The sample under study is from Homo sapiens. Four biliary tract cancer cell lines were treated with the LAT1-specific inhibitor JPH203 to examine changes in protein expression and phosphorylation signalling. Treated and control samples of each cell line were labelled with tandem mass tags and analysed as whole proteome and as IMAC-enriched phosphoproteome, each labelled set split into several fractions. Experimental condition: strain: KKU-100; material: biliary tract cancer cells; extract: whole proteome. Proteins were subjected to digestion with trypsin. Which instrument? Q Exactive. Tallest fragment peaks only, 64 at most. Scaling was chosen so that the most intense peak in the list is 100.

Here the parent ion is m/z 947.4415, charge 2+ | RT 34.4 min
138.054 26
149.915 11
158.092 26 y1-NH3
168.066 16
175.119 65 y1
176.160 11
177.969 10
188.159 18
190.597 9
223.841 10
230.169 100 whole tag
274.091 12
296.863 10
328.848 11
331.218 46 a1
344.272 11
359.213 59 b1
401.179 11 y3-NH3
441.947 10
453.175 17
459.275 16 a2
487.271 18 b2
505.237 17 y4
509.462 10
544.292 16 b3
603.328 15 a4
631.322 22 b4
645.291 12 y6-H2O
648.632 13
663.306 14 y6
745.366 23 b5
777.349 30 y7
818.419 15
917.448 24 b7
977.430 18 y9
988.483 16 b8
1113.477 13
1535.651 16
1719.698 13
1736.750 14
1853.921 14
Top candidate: (+229.16)-EQGSNTAAENTGSNER (prob. 99%)
Modified residues: a TMT 6/10/11-plex tag on the N-terminus; Elemental formula: C70[13C]4H121N24[15N]O33; Precursor error: +1.1 ppm; Explained intensity: 65%; Backbone bonds with an ion: 11 of 15; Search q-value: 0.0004; Species: Homo sapiens